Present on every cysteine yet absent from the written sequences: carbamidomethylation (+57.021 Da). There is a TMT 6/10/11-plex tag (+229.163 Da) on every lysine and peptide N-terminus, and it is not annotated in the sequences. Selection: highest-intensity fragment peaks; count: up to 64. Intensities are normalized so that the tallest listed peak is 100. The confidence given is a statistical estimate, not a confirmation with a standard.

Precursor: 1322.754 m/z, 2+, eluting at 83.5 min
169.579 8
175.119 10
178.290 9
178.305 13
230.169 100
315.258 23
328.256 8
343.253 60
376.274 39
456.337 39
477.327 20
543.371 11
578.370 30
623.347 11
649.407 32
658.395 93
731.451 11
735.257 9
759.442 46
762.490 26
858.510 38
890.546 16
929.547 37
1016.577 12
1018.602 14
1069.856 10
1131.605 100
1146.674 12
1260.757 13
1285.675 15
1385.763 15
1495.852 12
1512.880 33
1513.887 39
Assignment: LLSDTVASDPGVLQQQLATTK via the M+1 peak (prob. 90%)
Modifications: only the fixed ones
Formula: C110[13C]8H201N27[15N]2O38
Monoisotopic mass: 2642.4896 Da
Matched intensity: 88%
Cleavages seen: 17 of 20
Neutral mass: 2643.493 Da (M+1 peak)
Ions assigned: 376.274 (y1); 578.370 (y3); 649.407 (y4); 762.490 (y5); 890.546 (y6); 1018.602 (y7); 1146.674 (y8); 1512.880 (y12); 343.253 (b1); 456.337 (b2); 543.371 (b3); 658.395 (b4); 759.442 (b5); 858.510 (b6); 929.547 (b7); 1016.577 (b8); 1131.605 (b9); 1285.675 (b11); 1495.852 (y12-NH3); 315.258 (a1); 731.451 (a5); 623.347 (PGVLQQ internal); 230.169 (tag ion); 1513.887 (y12+i)

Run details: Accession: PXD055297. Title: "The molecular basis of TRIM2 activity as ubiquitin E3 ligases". The study's record names Homo sapiens and Mus musculus. Experimental condition: method: TMT isobaric labelling, high pH reversed-phase fractionation, nanoLC-MS/MS DDA; fraction: fraction 3. Proteins were cut into peptides with trypsin. Frag. method: HCD.